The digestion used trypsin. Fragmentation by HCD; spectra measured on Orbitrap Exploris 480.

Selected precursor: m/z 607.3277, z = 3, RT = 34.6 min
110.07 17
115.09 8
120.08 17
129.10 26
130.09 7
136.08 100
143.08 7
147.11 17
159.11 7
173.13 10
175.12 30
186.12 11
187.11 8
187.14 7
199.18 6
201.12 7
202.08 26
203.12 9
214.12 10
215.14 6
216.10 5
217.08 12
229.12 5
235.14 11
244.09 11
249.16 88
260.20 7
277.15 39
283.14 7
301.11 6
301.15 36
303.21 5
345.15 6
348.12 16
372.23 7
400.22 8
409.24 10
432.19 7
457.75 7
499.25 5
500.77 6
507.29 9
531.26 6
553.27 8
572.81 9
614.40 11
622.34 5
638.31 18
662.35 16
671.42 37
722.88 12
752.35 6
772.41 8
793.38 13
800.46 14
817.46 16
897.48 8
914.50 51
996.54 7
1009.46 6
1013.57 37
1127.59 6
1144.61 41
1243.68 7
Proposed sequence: LYVSNVMVNEGPTLKR
Reliability: confident
Modifications: none | Precursor neutral mass: 1818.961 Da
Explained peaks:
m/z 136.08: immonium Y
m/z 249.16: a2
m/z 914.50: y8
m/z 1144.61: y10
m/z 277.15: b2
m/z 1013.57: y9
m/z 671.42: y6
m/z 301.15: internal VSN
m/z 175.12: y1
m/z 202.08: internal SN
m/z 800.46: y7
m/z 722.88: y13^2
m/z 186.12: internal NV-28
m/z 214.12: internal NV
m/z 507.29: y9^2
m/z 572.81: y10^2
m/z 772.41: y14^2
m/z 897.48: y8-17
m/z 187.11: internal VS
m/z 400.22: internal VSNV
m/z 432.19: internal SNVM
m/z 283.14: internal VSN-18
m/z 996.54: y9-17
m/z 1243.68: y11
m/z 159.11: internal VS-28
m/z 457.75: y8^2
m/z 187.14: internal TL-28
m/z 1127.59: y10-17
m/z 215.14: internal TL
m/z 622.34: y11^2
m/z 303.21: y2
Apparently also in the isolation window: NEGVVVTIDAANPSGYSK, 3+, precursor 607.63. Ions: y1 147.11, b2 244.09, b3 301.11, b5 499.25, y6 638.31, y7 752.35, y10 1009.46